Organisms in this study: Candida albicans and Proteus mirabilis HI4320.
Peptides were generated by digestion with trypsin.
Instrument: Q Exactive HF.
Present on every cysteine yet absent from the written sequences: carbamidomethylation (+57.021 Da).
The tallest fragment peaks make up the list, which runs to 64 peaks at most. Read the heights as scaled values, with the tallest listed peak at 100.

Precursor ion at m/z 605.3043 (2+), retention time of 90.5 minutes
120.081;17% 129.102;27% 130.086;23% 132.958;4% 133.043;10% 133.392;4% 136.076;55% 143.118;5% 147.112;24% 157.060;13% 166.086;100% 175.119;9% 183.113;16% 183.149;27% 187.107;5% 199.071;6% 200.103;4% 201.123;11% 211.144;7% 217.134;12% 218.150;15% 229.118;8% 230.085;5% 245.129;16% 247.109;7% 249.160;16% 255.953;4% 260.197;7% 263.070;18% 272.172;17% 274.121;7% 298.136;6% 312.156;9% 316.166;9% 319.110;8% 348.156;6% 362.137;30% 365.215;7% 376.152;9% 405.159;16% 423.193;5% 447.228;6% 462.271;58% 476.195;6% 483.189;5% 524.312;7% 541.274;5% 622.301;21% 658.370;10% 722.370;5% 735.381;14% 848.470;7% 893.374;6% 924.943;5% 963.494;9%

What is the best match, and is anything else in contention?
VM[Oxidation]DLICPFAK
Estimated probability: 99%

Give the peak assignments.
y1 +K = 147.112, y2 +A = 218.150, y3 +F = 365.215, y4 +P = 462.271, y5 +C = 622.301, y6 +I = 735.381, y7 +L = 848.470, y8 +D = 963.494, b2 +VM[Oxidation] = 247.109, b3 +D = 362.137, y1-H2O = 129.102, y1-NH3 = 130.086, y2-NH3 = 201.123, b2-CH4SO = 183.113, PFA internal = 316.166, M[Oxidation]DL internal = 376.152, CPF internal = 405.159, CPFA internal = 476.195, imm. F = 120.081, imm. C(cam) = 133.043

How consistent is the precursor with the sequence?
That is an error of +0.6 ppm, since the calculated m/z is 605.3040.